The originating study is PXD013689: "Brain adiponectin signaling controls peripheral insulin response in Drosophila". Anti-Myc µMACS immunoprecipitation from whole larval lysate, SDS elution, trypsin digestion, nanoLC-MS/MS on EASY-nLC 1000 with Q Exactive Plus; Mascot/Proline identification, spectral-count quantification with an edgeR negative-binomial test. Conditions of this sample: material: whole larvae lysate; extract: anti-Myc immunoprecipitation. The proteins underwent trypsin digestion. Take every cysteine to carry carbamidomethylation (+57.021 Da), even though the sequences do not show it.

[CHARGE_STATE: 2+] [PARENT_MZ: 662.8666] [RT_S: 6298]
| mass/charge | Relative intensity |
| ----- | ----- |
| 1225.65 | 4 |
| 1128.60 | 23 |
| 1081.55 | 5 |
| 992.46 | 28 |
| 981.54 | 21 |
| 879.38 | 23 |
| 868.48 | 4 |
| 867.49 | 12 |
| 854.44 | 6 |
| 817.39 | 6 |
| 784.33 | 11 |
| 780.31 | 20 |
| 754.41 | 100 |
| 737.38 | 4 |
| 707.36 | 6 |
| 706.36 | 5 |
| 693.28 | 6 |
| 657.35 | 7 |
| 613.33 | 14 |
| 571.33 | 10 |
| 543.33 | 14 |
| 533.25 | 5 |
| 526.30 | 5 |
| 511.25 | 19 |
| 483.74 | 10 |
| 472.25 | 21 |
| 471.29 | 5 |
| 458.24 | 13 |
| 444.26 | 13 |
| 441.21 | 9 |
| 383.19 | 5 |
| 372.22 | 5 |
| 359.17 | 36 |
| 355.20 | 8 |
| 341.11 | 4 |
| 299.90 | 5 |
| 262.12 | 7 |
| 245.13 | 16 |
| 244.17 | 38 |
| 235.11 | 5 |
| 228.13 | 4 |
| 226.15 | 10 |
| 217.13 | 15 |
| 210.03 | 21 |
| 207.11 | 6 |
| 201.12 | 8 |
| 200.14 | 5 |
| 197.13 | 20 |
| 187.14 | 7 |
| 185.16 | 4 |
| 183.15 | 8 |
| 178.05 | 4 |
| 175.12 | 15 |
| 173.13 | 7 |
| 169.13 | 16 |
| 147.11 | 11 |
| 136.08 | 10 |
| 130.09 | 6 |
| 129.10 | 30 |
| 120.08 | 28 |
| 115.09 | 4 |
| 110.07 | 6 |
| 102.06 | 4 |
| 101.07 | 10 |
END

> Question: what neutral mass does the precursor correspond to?
Taking the proton mass 1.00728 off the m/z and then multiplying by 2 gives 1323.719 Da.

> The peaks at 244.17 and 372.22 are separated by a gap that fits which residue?
It works out to 128.05, which fits glutamine (Q) (residue mass 128.06).

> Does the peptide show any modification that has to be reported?
No, nothing to report.

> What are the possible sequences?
{"VPFNLPGEVQPK": "high"}

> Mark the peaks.
101.07 imm Q, 102.06 imm E, 120.08 imm F, 129.10 y1-H2O, 130.09 y1-NH3, 147.11 y1, 169.13 a2, 197.13 b2, 200.14 int(NL-CO), 217.13 int(PF-CO), 226.15 y2-H2O, 228.13 int(NL), 244.17 y2, 245.13 int(PF), 262.12 int(FN), 355.20 y3-NH3, 359.17 int(PFN), 372.22 y3, 383.19 int(PGEV), 458.24 b4, 471.29 y4, 472.25 int(PFNL), 511.25 int(PGEVQ), 543.33 a5, 571.33 b5, 613.33 y11++, 657.35 y6, 737.38 y7-NH3, 754.41 y7, 854.44 b8, 867.49 y8, 981.54 y9, 1081.55 b10, 1128.60 y10, 1225.65 y11

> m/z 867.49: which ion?
The m/z 867.49 peak is y8, meaning the last 8 residues (LPGEVQPK), charge 1+.